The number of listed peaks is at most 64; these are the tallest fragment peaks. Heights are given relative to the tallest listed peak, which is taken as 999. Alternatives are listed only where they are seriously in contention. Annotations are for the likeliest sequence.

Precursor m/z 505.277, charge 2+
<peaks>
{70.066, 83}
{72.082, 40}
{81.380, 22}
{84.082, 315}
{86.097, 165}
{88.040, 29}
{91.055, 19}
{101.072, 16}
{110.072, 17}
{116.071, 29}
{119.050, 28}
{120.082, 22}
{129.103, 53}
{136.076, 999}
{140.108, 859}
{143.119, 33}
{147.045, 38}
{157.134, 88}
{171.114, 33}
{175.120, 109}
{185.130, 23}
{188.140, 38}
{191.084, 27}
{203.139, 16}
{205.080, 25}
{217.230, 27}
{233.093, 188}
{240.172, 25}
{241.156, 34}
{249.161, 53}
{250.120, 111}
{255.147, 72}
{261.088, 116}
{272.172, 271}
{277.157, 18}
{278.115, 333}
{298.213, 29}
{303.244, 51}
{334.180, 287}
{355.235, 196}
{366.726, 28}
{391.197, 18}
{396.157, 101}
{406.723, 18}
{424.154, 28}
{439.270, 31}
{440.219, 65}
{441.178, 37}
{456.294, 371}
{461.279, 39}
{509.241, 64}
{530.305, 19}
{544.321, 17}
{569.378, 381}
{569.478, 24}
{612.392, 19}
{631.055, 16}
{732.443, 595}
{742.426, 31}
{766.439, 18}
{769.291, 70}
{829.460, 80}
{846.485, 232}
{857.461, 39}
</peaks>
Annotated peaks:
175.12,y1
272.17,y2
456.29,y3
569.38,y4
732.44,y5
366.73,y5^2+
846.49,y6
278.12,b2
441.18,b3
255.15,y2-17
439.27,y3-17
829.46,y6-17
261.09,b2-17
424.15,b3-17
250.12,a2
249.16,internal-YL-28
277.16,internal-YL
298.21,internal-LK[Propionyl]
391.20,internal-NYL
461.28,internal-YLK[Propionyl]
70.07,immonium P
86.10,immonium L/I
136.08,immonium Y
Best match: YNYLK[Propionyl]PR - fairly confident, 90%
Modifications: propionylation on K5
Share of listed intensity explained: 58%
Cleavages seen: 6 of 6
Protein match: ATP synthase F(0) complex subunit e, mitochondrial (ATP5ME, P56385)
Position in protein: 30-36
Species: Homo sapiens
Observed mass: 1008.539 Da
Order taken from the database: none

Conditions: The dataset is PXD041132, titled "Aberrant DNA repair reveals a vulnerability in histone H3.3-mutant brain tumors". In terms of species, the sample is from Homo sapiens. The study asks how pediatric glioma histone H3.3 mutations (K27M, G34R, G34V) affect histone modifications alongside aberrant DNA repair. U2OS cells expressing SNAP-tagged wild-type or mutant H3.3 were extracted, and histone bands were profiled for post-translational modifications by label-free LC-MS/MS, with solvent blanks included. Recorded for this sample: strain: U2OS; material: cells (histone gel bands from total extract). Peptides were generated by digestion with trypsin. Peptides were fragmented with HCD and the spectra were recorded on Q Exactive HF.